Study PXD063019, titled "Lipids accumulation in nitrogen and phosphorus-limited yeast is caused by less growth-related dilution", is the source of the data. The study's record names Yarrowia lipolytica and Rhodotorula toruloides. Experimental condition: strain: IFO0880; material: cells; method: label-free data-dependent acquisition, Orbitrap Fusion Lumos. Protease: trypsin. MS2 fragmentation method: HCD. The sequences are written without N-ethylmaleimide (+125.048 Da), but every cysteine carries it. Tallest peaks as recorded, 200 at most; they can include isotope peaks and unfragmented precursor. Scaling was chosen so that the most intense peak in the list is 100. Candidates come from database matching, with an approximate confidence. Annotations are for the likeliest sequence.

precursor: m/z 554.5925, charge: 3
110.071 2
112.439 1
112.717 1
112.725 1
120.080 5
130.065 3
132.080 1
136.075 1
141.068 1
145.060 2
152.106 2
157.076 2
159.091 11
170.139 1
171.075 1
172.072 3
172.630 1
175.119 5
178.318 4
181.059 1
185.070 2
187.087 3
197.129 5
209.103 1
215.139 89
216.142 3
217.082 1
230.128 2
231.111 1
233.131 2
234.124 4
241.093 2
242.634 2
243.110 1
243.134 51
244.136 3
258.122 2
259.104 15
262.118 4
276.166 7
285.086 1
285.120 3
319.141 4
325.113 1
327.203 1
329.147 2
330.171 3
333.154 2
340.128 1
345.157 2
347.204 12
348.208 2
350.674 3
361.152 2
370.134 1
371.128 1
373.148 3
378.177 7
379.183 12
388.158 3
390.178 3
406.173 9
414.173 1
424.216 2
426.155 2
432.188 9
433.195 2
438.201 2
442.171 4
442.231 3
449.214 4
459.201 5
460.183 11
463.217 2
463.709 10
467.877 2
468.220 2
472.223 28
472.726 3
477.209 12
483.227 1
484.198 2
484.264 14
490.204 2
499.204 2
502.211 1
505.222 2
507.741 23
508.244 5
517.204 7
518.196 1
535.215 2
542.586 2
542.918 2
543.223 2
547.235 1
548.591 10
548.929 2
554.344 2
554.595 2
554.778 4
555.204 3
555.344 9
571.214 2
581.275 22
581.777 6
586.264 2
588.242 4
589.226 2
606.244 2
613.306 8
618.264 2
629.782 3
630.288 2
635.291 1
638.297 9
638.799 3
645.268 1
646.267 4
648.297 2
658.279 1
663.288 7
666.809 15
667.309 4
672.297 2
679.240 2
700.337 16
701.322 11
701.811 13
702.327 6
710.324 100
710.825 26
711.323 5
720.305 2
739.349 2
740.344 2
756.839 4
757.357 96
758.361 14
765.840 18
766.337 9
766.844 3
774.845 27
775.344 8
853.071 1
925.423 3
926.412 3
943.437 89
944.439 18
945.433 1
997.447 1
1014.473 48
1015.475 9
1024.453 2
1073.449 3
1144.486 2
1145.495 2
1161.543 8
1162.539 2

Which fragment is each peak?
imm(H): 110.071
imm(F): 120.080
SG internal: 145.060
imm(W): 159.091
GN internal: 172.072
y1: 175.119
HA internal: 209.103
a2: 215.139
a2 isotope: 216.142
ES internal: 217.082
AW-CO internal: 230.128
y4-NH3^2: 234.124
SGN-H2O internal: 241.093
y4^2: 242.634
b2: 243.134
b2 isotope: 244.136
AW internal: 258.122
SGN internal: 259.104
NF internal: 262.118
y2: 276.166
GNF internal: 319.141
NFA internal: 333.154
y3: 347.204
y3 isotope: 348.208
y6^2: 350.674
y7^2: 379.183
GNFA internal: 390.178
SGNF internal: 406.173
WGSE internal: 460.183
y8-H2O^2: 463.217
y8-NH3^2: 463.709
y8^2: 472.223
y8^2 isotope: 472.726
b5-NH3: 484.198
y4: 484.264
y9^2: 507.741
y9^2 isotope: 508.244
parent-H2O^3: 548.591
parent-H2O^3 isotope: 548.929
parent^3: 554.595
y10^2: 581.275
y10^2 isotope: 581.777
y5: 613.306
y11-NH3^2: 629.782
y11-NH3^2 isotope: 630.288
y11^2: 638.297
y11^2 isotope: 638.799
b6: 648.297
y12^2: 666.809
y12^2 isotope: 667.309
y6: 700.337
b7-H2O: 701.322
y13-NH3^2: 701.811
b7-H2O isotope: 702.327
y13^2: 710.324
y13^2 isotope: 710.825
y13^2 2nd isotope: 711.323
y7-H2O: 739.349
y7: 757.357
y7 isotope: 758.361
y14-H2O^2: 765.840
y14-H2O^2 isotope: 766.337
y14-H2O^2 2nd isotope: 766.844
y14^2: 774.845
y14^2 isotope: 775.344
y8-H2O: 925.423
y8-NH3: 926.412
y8: 943.437
y8 isotope: 944.439
y9-NH3: 997.447
y9: 1014.473
y9 isotope: 1015.475
y10: 1161.543
y10 isotope: 1162.539

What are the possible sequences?
LESGNFAWGSEHATR
Match probability: 99%
Other possibilities: nothing close

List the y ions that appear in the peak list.
y1, y2, y3, y4, y5, y6, y7, y8, y9, y10, y11, y12, y13 and y14.

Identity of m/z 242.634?
Ion: y4^2. m/z: 242.634. Corresponds to the last 4 residues (HATR), charge 2+.

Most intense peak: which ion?
The identity of the m/z 710.324 peak is y13^2: the last 13 residues (SGNFAWGSEHATR), charge 2+.

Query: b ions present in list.
b2 and b6.